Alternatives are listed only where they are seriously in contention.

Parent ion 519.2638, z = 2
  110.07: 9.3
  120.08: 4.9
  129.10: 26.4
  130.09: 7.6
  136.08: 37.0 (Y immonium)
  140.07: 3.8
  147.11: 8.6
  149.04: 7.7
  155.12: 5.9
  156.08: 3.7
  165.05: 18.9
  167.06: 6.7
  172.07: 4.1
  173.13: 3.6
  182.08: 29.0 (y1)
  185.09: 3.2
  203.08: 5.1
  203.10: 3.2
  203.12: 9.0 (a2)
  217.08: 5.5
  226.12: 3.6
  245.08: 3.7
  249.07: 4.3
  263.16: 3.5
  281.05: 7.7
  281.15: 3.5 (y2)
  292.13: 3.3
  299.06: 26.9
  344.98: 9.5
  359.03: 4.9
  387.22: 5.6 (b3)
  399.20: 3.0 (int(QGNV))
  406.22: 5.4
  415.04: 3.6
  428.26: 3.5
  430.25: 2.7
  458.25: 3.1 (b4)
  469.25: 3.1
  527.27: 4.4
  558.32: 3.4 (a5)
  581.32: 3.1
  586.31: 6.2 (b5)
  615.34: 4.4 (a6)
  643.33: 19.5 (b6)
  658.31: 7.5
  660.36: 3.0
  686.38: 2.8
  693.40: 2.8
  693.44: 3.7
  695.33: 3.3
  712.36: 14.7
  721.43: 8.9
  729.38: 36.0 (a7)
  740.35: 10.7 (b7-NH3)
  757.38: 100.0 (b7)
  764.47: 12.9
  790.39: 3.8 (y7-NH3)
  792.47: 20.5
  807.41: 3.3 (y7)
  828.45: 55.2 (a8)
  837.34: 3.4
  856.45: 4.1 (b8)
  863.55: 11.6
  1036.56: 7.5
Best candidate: VMRAQGNVY
Confidence in the match: 99%
Modified residues: none
Elemental formula: C44H72N14O13S
Precursor error: +0.6 ppm
Share of listed intensity explained: 51%
Backbone bonds with an ion: 7 of 8
Protein match: LIM domain transcription factor LMO4 (LMO4, P61968)
Protein's organism: Homo sapiens
Neutral mass: 1036.513 Da
Order taken from the database: V1-M2

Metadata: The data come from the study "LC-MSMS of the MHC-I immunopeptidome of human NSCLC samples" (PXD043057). Material from Homo sapiens was analysed. Conditions of this sample: material: lung tumor tissue; clinical group: non-small cell lung carcinoma; extract: MHC class I immunoprecipitation (W6/32), eluted peptides. Sample preparation did not include digestion with a protease. Spectra were acquired on orbitrap.